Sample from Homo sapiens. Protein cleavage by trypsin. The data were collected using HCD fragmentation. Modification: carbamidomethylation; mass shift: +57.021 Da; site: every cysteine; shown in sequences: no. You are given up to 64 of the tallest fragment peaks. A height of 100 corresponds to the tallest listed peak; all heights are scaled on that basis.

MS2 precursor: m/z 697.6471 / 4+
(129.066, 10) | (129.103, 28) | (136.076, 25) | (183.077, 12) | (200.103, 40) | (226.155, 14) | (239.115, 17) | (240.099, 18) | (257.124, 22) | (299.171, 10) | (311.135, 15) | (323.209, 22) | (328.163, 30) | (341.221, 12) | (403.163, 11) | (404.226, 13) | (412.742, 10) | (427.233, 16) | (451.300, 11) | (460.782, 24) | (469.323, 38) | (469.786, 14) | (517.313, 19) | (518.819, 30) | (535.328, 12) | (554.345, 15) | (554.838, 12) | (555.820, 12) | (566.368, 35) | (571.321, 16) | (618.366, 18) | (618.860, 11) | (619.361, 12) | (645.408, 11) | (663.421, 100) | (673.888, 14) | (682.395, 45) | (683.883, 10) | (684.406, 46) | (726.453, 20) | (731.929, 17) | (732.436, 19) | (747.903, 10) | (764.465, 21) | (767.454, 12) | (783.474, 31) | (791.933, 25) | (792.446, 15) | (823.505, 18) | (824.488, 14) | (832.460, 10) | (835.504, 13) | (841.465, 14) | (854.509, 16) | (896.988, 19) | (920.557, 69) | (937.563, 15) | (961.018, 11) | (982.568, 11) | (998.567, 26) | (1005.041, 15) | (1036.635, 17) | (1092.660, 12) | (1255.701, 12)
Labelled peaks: 566.368 -> y5; 663.421 -> y6; 764.465 -> y7; 835.504 -> y8; 998.567 -> y9; 982.568 -> y18++; 226.155 -> b2; 824.488 -> b7; 412.742 -> b7++; 937.563 -> b8; 1036.635 -> b9; 518.819 -> b9++; 554.345 -> b10++; 618.366 -> b11++; 682.395 -> b12++; 731.929 -> b13++; 767.454 -> b14++; 129.103 -> y1-H2O; 451.300 -> y4-H2O; 404.226 -> b7-NH3++; 673.888 -> b12-NH3++; 299.171 -> internal VAQ; 323.209 -> internal PPK; 328.163 -> internal AQQ; 341.221 -> internal QLV; 427.233 -> internal VAQQ; 517.313 -> internal PPPPK; 136.076 -> immonium Y; 732.436 -> b13++ M+1
Putative peptide: KPRINSQLVAQQVAQQYATPPPPKK [0.99]
Mods: none
Chemical formula: C125H207N37O35
Monoisotopic mass: 2786.5555 Da
Explained intensity: 49%
Bond coverage: 14 of 24
Precursor neutral mass: 2786.559 Da